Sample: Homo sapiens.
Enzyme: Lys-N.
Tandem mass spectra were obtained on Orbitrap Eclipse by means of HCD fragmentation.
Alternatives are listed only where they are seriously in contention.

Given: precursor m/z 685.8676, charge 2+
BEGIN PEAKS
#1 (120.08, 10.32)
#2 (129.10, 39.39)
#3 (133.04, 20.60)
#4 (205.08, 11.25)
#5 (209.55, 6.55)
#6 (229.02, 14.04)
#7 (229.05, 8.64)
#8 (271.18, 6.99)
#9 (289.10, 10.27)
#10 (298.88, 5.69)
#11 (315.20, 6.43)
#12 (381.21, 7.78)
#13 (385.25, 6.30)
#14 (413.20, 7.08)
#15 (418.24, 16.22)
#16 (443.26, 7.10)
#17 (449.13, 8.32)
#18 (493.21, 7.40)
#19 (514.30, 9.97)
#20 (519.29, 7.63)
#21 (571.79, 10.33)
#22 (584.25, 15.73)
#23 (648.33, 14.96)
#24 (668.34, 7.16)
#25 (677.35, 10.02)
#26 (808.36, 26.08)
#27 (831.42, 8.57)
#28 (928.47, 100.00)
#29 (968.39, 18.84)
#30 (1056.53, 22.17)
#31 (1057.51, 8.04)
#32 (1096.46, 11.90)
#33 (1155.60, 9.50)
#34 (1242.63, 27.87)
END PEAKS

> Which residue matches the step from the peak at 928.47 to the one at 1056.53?
The spacing of 128.06 matches glutamine (Q), whose residue mass is 128.06.

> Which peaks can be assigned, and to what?
ion	m/z
y4	514.30
y7	831.42
y8	928.47
y9	1056.53
y10	1155.60
y11	1242.63
b3	315.20
b4	443.26
b10²⁺	571.79
prec-NH3²⁺	677.35

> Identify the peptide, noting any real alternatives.
KSVQPTSEERIP, near certain, 99%
Probably co-isolated: KAAFTEC(+57.02)C(+57.02)QAAD/2 at m/z 686.29, with y2 205.08, b4 418.24, b5 519.29, b6 648.33, b7 808.36, b9 1096.46